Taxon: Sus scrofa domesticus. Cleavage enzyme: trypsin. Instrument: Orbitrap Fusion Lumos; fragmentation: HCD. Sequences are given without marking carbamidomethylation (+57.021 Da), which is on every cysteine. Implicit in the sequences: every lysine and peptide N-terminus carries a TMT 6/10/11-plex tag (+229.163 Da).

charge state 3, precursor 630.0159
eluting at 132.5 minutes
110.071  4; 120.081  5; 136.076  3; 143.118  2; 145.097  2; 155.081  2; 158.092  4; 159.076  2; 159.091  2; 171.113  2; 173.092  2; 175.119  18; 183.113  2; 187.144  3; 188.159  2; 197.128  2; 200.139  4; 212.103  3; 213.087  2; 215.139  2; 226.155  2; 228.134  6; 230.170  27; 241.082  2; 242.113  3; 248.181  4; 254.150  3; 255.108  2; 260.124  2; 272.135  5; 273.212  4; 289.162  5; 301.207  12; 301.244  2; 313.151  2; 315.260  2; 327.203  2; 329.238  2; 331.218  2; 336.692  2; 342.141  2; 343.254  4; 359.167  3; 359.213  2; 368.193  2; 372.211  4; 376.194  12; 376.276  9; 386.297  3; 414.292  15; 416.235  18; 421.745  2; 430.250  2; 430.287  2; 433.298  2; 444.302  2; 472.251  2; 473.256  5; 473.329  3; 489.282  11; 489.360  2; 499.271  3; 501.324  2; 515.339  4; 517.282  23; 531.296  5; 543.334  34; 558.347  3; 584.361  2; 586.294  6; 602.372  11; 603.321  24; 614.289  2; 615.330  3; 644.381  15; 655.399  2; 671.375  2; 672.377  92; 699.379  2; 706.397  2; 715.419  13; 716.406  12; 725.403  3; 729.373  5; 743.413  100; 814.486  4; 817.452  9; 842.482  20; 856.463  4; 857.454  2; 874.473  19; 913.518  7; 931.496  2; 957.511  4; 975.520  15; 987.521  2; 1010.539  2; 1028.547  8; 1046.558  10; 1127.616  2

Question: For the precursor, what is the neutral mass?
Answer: Neutral mass = 3 × (m/z − 1.00728) = 1887.026 Da.

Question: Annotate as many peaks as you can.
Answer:
175.119 y1 +R
289.162 y2 +N
376.194 y3 +S
489.282 y4 +L
603.321 y5 +N
716.406 y6 +L
817.452 y7 +T
874.473 y8 +G
975.520 y9 +T
1046.558 y10 +A
301.207 b1 +A
414.292 b2 +L
543.334 b3 +E
672.377 b4 +E
743.413 b5 +A
842.482 b6 +V
913.518 b7 +A
158.092 y1-NH3
272.135 y2-NH3
359.167 y3-NH3
472.251 y4-NH3
586.294 y5-NH3
699.379 y6-NH3
856.463 y8-H2O
857.454 y8-NH3
957.511 y9-H2O
1028.547 y10-H2O
1127.616 y11-H2O
725.403 b5-H2O
273.212 a1
386.297 a2
515.339 a3
644.381 a4
715.419 a5
814.486 a6
143.118 int AV-CO
145.097 int AT-CO
155.081 int AT-H2O
159.076 int TG
171.113 int AV
173.092 int AT
187.144 int TL-CO
197.128 int TL-H2O
200.139 int LN-CO
215.139 int TL
228.134 int LN
242.113 int TGT-H2O
260.124 int TGT
230.170 tag ion

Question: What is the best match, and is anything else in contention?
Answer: ALEEAVATGTLNLSNR
Probability correct: 0.99

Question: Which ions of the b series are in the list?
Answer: b1, b2, b3, b4, b5, b6 and b7.